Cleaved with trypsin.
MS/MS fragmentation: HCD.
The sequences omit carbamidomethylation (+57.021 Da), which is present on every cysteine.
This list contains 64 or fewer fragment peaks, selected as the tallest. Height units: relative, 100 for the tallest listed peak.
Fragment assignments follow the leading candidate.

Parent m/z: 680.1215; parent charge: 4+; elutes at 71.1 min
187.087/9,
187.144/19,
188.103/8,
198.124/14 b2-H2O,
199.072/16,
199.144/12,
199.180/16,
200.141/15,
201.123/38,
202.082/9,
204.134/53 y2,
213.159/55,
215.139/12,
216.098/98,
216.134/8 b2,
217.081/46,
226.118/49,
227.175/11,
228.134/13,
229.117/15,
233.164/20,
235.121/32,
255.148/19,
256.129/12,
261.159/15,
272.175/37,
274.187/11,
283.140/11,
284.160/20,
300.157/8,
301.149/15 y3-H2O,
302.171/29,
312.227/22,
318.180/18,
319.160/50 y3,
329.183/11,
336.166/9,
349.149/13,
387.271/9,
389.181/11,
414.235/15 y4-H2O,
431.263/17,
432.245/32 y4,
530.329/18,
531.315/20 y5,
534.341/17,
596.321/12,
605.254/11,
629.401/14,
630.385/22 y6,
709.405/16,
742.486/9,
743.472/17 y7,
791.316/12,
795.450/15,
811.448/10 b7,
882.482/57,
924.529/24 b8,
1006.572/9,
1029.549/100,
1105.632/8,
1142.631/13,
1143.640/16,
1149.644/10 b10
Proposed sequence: SKPHTLFLPQYTDADFILVVLN[Deamidated]GK
Estimated confidence: 0.70
Alternative assignments: SKPHTLFLPQYTDADFILVVLNGK at M+1 [0.20]